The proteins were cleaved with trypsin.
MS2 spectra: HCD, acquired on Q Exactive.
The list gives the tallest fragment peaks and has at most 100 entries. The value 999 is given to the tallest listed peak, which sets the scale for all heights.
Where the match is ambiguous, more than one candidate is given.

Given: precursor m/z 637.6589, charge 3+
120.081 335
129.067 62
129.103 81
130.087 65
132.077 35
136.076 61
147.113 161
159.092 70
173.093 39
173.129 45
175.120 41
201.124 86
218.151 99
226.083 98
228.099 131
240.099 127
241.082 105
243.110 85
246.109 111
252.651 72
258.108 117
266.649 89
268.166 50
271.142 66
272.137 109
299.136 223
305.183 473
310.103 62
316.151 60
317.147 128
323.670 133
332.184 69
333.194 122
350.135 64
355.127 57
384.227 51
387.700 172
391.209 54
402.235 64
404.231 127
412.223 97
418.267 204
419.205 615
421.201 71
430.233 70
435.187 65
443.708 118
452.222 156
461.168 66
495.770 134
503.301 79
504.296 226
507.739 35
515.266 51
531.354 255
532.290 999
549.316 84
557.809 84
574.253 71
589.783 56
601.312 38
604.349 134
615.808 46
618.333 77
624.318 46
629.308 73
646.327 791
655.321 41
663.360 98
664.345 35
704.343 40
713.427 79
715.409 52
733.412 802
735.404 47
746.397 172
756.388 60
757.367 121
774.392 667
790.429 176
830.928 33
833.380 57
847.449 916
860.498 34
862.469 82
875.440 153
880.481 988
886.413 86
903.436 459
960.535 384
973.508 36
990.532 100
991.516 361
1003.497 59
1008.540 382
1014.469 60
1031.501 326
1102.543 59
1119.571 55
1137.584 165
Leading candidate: RDFLNQEQFSDLLSAK
Estimated probability: 0.99
Chemical formula: C84H131N23O28 | Monoisotopic mass: 1909.9534 Da | Precursor error: +0.8 ppm | Matched intensity: 69% | Cleavages seen: 13 of 15 | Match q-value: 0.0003 | Observed mass: 1909.955 Da
Marked peaks: 532.290 is b4; 880.481 is y8; 733.412 is y7; 646.327 is b5; 774.392 is b6; 419.205 is b3; 305.183 is y3; 903.436 is b7; 1008.540 is y9; 991.516 is y9-NH3; 120.081 is imm F; 1031.501 is b8; 531.354 is y5; 504.296 is a4; 418.267 is y4; 746.397 is a6; 387.700 is b6++; 1137.584 is y10; 147.113 is y1; 452.222 is b7++; 875.440 is a7; 495.770 is y9-H2O++; 323.670 is b5++; 240.099 is int QE-H2O; 757.367 is b6-NH3; 443.708 is b7-NH3++; 258.108 is int QE; 272.137 is b2; 990.532 is y9-H2O; 218.151 is y2; 266.649 is b4++; 886.413 is b7-NH3; 201.124 is y2-NH3; 243.110 is int NQ; 862.469 is y8-H2O; 129.103 is y1-H2O; 629.308 is b5-NH3; 130.087 is y1-NH3; 350.135 is int FSD; 316.151 is int SDL; 1014.469 is b8-NH3; 756.388 is b6-H2O; 1003.497 is a8; 589.783 is b9++; 1119.571 is y10-H2O; 391.209 is a3; 515.266 is b4-NH3; 624.318 is y11-H2O++; 507.739 is b8-NH3++